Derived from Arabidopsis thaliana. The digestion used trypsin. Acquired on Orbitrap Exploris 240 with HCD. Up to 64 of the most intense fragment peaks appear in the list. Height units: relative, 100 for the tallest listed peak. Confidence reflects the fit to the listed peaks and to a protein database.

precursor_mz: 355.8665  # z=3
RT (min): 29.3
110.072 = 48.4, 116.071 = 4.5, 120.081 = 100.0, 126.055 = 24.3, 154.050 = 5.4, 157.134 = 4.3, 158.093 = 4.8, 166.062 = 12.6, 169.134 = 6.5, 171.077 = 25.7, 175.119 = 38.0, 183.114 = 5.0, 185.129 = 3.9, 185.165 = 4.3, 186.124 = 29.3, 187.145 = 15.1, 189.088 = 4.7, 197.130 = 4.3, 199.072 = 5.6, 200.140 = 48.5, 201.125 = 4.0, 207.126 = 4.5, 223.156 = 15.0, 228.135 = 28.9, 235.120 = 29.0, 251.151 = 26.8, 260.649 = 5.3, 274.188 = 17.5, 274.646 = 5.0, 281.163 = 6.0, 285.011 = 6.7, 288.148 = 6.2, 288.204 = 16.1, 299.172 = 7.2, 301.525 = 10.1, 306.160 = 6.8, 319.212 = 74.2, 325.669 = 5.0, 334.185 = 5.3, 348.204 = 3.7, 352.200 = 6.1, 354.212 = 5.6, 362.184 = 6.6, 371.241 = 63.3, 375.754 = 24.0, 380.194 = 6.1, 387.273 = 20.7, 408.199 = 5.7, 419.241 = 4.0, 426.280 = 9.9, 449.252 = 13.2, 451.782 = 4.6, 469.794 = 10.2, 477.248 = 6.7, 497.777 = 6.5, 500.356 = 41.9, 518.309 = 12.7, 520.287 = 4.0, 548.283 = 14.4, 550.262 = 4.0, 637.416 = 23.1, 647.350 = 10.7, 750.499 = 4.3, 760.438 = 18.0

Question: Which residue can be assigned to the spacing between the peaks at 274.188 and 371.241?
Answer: The two peaks differ by 97.053; this matches proline (P), residue mass 97.053.

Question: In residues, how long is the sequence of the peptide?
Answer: Peptide length = 9 residues.

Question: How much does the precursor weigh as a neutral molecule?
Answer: 1064.578 Da, which is the difference m/z − 1.00728 multiplied by 3.

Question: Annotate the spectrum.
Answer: 110.072 = H immonium, 120.081 = F immonium, 158.093 = y1-NH3, 169.134 = internal PV-CO, 175.119 = y1, 186.124 = y3^2+, 197.130 = internal PV, 207.126 = internal PH-CO, 223.156 = internal HI-CO, 235.120 = internal PH, 251.151 = internal HI, 274.188 = y2, 274.646 = b5^2+, 288.148 = b3-H2O, 306.160 = b3, 348.204 = internal PHI, 354.212 = y3-NH3, 362.184 = internal HIE-H2O, 371.241 = y3, 380.194 = internal HIE, 419.241 = b4, 449.252 = y7^2+, 477.248 = internal PHIE, 497.777 = y8^2+, 518.309 = y4, 520.287 = a5, 548.283 = b5, 647.350 = y5, 760.438 = y6

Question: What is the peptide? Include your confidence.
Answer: APHIEFPVR
Confidence: confident, 99%
Next best: nothing close